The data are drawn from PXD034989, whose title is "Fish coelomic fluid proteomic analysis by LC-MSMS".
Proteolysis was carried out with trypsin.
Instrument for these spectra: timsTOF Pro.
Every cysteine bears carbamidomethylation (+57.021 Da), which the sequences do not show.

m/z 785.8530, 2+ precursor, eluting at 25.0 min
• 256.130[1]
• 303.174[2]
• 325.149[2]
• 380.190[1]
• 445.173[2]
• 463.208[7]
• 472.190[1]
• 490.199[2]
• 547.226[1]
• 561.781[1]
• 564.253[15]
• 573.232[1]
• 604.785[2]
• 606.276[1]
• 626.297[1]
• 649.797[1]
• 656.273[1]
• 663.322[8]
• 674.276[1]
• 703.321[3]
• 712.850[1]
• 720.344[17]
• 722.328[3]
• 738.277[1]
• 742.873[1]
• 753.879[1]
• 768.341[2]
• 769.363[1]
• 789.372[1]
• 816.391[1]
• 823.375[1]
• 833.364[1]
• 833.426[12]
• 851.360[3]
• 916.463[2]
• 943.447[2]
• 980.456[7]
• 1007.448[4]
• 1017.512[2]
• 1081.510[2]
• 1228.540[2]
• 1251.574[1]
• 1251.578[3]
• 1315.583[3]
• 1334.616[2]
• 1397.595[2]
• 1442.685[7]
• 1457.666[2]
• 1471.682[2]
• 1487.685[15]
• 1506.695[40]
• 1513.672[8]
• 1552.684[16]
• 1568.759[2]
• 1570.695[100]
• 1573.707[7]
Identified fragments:
303.17,y2 +QR
463.21,y3 +C
564.25,y4 +T
663.32,y5 +V
720.34,y6 +G
833.43,y7 +L
980.46,y8 +M[+15.9949]
1081.51,y9 +T
1228.54,y10 +M[+15.9949]
1315.58,y11 +S
1513.67,y13 +PT
256.13,b3 +GPT
490.20,b5 +SM[+15.9949]
738.28,b7 +TM[+15.9949]
851.36,b8 +L
1007.45,b10 +GV
547.23,y4-17
703.32,y6-17
816.39,y7-17
916.46,y8-64
1017.51,y9-64
1251.58,y11-64
325.15,b4-18
472.19,b5-18
573.23,b6-18
674.28,b7-64
943.45,b10-64
1570.70,precursor
Candidate: GPTSM[+15.9949]TM[+15.9949]LGVTCQR
Probability: 99%
PTMs: oxidation on M5 and oxidation on M7 | Formula: C61H107N19O23S3 | Mass error: -2.2 ppm | Matched intensity: 65% | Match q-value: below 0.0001